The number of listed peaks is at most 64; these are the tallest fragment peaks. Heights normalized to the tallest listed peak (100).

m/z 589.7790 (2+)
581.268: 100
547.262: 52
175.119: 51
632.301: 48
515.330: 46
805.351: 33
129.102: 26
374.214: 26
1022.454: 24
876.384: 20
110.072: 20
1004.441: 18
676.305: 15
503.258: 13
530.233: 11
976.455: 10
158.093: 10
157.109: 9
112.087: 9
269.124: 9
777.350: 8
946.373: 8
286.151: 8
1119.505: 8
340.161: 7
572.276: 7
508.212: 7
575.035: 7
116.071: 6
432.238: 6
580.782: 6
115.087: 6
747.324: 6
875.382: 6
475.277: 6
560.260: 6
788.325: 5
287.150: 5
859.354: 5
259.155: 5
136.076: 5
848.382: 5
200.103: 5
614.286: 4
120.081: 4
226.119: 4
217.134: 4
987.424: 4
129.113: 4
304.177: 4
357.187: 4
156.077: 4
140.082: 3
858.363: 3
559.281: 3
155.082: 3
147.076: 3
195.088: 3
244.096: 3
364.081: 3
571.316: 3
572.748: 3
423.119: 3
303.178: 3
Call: RFQDEEAQR - 0.99
PTMs: none | Error: -3.5 ppm | Matched intensity: 70% | Neutral mass: 1177.543 Da
Ion assignments:
581.268: 100 (p-NH3++)
547.262: 52 (b4)
175.119: 51 (y1)
632.301: 48 (y5)
515.330: 46 (?)
805.351: 33 (b6)
129.102: 26 (?)
374.214: 26 (y3)
1022.454: 24 (y8)
876.384: 20 (b7)
110.072: 20 (?)
1004.441: 18 (b8)
676.305: 15 (b5)
503.258: 13 (y4)
530.233: 11 (b4-NH3)
976.455: 10 (a8)
158.093: 10 (y1-NH3)
157.109: 9 (y1-H2O)
112.087: 9 (imm. R-NH3)
269.124: 9 (?)
777.350: 8 (a6)
946.373: 8 (?)
286.151: 8 (y2-NH3)
1119.505: 8 (?)
340.161: 7 (?)
572.276: 7 (?)
508.212: 7 (?)
575.035: 7 (?)
116.071: 6 (?)
432.238: 6 (b3)
580.782: 6 (?)
115.087: 6 (?)
747.324: 6 (y6)
875.382: 6 (y7)
475.277: 6 (?)
560.260: 6 (?)
788.325: 5 (b6-NH3)
287.150: 5 (b2-NH3)
859.354: 5 (b7-NH3)
259.155: 5 (?)
136.076: 5 (?)
848.382: 5 (?)
200.103: 5 (int AQ)
614.286: 4 (y5-H2O)
120.081: 4 (imm. F)
226.119: 4 (?)
217.134: 4 (?)
987.424: 4 (b8-NH3)
129.113: 4 (a1)
304.177: 4 (b2)
357.187: 4 (y3-NH3)
156.077: 4 (?)
140.082: 3 (?)
858.363: 3 (?)
559.281: 3 (?)
155.082: 3 (?)
147.076: 3 (?)
195.088: 3 (?)
244.096: 3 (?)
364.081: 3 (?)
571.316: 3 (?)
572.748: 3 (?)
423.119: 3 (?)
303.178: 3 (y2)

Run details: Peptides were produced with trypsin as the protease. Mass spectrometer Q Exactive, fragmentation HCD.